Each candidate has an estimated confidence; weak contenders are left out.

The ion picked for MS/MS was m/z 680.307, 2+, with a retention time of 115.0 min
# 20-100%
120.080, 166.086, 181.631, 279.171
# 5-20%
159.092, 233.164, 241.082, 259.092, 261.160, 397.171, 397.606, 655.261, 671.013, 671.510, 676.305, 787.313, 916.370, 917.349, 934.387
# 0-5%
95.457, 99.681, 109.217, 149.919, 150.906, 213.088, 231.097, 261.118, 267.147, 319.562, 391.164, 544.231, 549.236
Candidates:
1. EEVGEENFFLF: 99%
Modifications: none | Formula: C64H86N12O21 | Explained intensity: 71% | Precursor neutral mass: 1358.599 Da | Cleavage: one end was not made by the enzyme | Order taken from the database: V3-E5, E6-N7
Matched peaks:
| m/z | ion |
|---|---|
| 120.080 | F immonium |
| 166.086 | y1 |
| 231.097 | a2 |
| 241.082 | b2-H2O |
| 259.092 | b2 |
| 261.160 | y2-H2O |
| 279.171 | y2 |
| 391.164 | internal ENF |
| 397.171 | b4-H2O |
| 544.231 | b5 |
| 655.261 | b6-H2O |
| 787.313 | b7 |
| 916.370 | b8-H2O |
| 917.349 | b8-NH3 |
| 934.387 | b8 |

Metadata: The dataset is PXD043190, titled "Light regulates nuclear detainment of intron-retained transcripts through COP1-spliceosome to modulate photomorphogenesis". The sample derives from Arabidopsis thaliana. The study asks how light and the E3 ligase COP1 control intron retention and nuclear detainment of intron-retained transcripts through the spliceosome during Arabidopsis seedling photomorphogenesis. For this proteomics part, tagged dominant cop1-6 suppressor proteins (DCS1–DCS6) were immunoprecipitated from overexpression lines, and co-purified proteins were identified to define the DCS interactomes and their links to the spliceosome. Experimental condition: genotype: DCS1 overexpression (YFP tag); treatment: immunoprecipitation bait DCS1 (YFP tag). Digest: trypsin. Data were collected with HCD fragmentation on Orbitrap Fusion.